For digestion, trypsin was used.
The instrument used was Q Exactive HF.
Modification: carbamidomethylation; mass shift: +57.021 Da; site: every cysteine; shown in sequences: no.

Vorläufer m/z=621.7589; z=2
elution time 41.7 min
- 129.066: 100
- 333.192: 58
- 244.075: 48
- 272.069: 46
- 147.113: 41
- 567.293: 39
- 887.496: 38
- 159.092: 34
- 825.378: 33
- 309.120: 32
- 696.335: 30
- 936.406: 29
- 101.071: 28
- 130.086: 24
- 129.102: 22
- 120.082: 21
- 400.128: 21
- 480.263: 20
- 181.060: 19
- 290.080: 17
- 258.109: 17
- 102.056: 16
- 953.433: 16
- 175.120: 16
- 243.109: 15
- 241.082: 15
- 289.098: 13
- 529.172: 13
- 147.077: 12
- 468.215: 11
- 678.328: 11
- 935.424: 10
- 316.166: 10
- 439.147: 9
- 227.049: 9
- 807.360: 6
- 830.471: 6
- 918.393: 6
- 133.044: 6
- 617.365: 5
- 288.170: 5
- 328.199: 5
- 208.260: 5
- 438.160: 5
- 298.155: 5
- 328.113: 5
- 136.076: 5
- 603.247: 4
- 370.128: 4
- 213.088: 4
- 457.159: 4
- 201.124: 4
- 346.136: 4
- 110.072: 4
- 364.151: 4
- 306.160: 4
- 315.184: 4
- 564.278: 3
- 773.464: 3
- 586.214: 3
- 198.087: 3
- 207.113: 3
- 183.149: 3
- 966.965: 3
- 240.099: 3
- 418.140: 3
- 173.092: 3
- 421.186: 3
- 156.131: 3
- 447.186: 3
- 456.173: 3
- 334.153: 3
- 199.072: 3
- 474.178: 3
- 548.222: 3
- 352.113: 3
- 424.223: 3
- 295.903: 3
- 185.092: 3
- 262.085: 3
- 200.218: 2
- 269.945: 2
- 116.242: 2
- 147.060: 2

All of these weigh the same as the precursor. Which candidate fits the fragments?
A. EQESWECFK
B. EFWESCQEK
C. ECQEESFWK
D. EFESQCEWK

It's C: ECQEESFWK. In terms of matched b and y ions, the counts are 3 for A, 1 for B, 9 for C and 2 for D.

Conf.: firm, 99%
Marked peaks: 101.07 immonium Q; 102.06 a1; 120.08 immonium F; 129.10 y1-H2O; 130.09 y1-NH3; 133.04 immonium C(cam); 147.11 y1; 159.09 immonium W; 240.10 QE-H2O internal; 258.11 QE internal; 262.09 a2; 272.07 b2-H2O; 289.10 CQ internal; 290.08 b2; 306.16 FW-CO internal; 315.18 y2-H2O; 316.17 y2-NH3; 333.19 y2; 334.15 FW internal; 364.15 ESF internal; 400.13 b3-H2O; 418.14 b3; 421.19 SFW internal; 468.22 y7-H2O++; 480.26 y3; 529.17 b4-H2O; 567.29 y4; 678.33 y5-H2O; 696.34 y5; 807.36 y6-H2O; 825.38 y6; 935.42 y7-H2O; 936.41 y7-NH3; 953.43 y7
Likely interfering peptide: AGNLGGGVVTIER, 2+, precursor 621.84. Ions: 129.07 b2; 175.12 y1; 243.11 b3; 617.37 y5; 830.47 y8; 887.50 y9